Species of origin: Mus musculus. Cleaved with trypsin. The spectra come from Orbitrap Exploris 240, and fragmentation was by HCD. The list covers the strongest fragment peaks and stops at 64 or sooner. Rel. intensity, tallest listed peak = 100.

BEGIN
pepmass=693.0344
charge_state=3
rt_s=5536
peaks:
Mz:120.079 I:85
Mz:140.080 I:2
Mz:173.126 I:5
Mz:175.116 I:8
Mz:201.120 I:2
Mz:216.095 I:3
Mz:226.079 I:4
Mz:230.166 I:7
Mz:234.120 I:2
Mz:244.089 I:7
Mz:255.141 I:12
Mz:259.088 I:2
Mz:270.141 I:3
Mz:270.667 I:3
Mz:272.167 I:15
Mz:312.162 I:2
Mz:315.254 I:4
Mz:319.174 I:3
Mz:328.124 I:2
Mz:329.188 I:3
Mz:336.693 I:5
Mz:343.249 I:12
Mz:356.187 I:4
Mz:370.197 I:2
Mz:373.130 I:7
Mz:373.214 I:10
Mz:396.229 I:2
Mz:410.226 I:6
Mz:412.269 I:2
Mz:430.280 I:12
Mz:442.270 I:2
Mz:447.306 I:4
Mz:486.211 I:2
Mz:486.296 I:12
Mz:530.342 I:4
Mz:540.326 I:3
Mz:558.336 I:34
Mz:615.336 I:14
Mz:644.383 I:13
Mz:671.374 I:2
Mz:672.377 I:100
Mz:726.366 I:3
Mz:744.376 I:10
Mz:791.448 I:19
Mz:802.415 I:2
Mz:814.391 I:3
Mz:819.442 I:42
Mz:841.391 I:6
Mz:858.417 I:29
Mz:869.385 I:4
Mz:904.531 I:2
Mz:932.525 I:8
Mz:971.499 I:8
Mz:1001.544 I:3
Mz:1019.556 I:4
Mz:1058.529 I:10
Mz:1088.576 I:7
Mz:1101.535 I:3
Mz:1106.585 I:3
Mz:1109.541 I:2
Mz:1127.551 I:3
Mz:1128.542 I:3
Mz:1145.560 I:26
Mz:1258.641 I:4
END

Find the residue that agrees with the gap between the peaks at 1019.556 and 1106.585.
Observed difference: 87.029. Matching residue: serine (S). Residue mass: 87.032.

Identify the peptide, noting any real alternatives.
- (tmt)-ISQNFLSSINEEITPR (99%)

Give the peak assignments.
672.377: b(4); 120.079: F immonium; 819.442: b(5); 558.336: b(3); 858.417: y(7); 1145.560: y(10); 791.448: a(5); 272.167: y(2); 615.336: y(5); 644.383: a(4); 430.280: b(2); 343.249: b(1); 486.296: y(4); 255.141: y(2)-NH3; 744.376: y(6); 373.214: y(3); 1058.529: y(9); 175.116: y(1); 932.525: b(6); 971.499: y(8); 1088.576: b(8)-H2O; 373.130: int(NEE); 230.166: tag ion; 244.089: int(NE); 841.391: y(7)-NH3; 173.126: int(LS-CO); 1258.641: y(11); 1019.556: b(7); 226.079: int(NE-H2O); 315.254: a(1); 530.342: a(3); 356.187: y(3)-NH3; 1128.542: y(10)-NH3; 726.366: y(6)-H2O; 1106.585: b(8); 1001.544: b(7)-H2O; 216.095: int(SQ); 540.326: b(3)-H2O; 1127.551: y(10)-H2O; 486.211: int(INEE); 201.120: int(LS); 412.269: b(2)-H2O; 904.531: a(6); 259.088: int(EE); 802.415: b(5)-NH3

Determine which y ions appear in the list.
y1, y2, y3, y4, y5, y6, y7, y8, y9, y10 and y11.

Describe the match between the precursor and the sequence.
-11.6 ppm, based on a calculated m/z of 693.0424.